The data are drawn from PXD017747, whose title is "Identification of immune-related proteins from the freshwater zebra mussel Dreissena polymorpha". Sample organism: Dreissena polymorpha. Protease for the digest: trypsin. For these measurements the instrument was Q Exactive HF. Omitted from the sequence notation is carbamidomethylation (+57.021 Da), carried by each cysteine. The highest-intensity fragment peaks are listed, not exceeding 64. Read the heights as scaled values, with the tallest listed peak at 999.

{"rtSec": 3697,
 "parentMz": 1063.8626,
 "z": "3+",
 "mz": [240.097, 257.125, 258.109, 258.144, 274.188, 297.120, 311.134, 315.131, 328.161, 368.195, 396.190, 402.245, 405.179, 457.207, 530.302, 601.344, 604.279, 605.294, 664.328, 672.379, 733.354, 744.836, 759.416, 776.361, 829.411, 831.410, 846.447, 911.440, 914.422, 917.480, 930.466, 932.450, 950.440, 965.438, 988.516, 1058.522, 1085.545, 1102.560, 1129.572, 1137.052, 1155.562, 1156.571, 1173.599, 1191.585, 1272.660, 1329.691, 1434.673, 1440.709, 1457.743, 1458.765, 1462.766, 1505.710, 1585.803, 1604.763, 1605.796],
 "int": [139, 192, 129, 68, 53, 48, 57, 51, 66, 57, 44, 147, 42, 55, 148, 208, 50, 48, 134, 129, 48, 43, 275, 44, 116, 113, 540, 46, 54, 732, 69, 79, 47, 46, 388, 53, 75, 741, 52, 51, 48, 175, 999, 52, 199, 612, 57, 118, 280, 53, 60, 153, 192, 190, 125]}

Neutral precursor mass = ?
3188.566 Da. Working: subtract the proton mass 1.00728 from the m/z, then multiply by 3.

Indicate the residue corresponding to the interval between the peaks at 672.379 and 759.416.
The gap equals 87.037 and corresponds to serine (S), which has a residue mass of 87.032.

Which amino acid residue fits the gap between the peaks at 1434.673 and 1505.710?
The residue mass of alanine (A) is 71.037, which matches the gap of 71.037.

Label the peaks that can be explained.
ion	m/z
y2 +VR	274.188
y4 +GA	402.245
y5 +Q	530.302
y6 +A	601.344
y7 +A	672.379
y8 +S	759.416
y9 +S	846.447
y10 +A	917.480
y11 +A	988.516
y12 +N	1102.560
y13 +A	1173.599
y14 +V	1272.660
y15 +G	1329.691
y16 +Q	1457.743
y17 +Q	1585.803
y23²⁺	1129.572
b3 +AQQ	328.161
b4 +E	457.207
b5 +F	604.279
b7 +AT	776.361
b9 +GV	932.450
b11 +MK	1191.585
b13 +NE	1434.673
b14 +A	1505.710
b15 +V	1604.763
b22²⁺	1137.052
y9-NH3	829.411
y12-NH3	1085.545
y13-NH3	1156.571
y16-NH3	1440.709
b3-NH3	311.134
b14-NH3²⁺	744.836
QE-H2O internal	240.097
QQ internal	257.125
QE internal	258.109
TGV internal	258.144
NEA-H2O internal	297.120
NEA internal	315.131
QEF internal	405.179

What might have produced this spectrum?
AQQEFATGVMKNEAVQQGVANAASSAAQGAVR (confident, 99%)

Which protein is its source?
Secretory carrier-associated membrane protein (DPMN_110234, A0A9D4KBR6), residues 299 to 330.

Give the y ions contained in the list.
y2, y4, y5, y6, y7, y8, y9, y10, y11, y12, y13, y14, y15, y16, y17 and y23.

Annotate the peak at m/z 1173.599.
The annotation at m/z 1173.599 is y13, which stands for the last 13 residues (ANAASSAAQGAVR), charge 1+.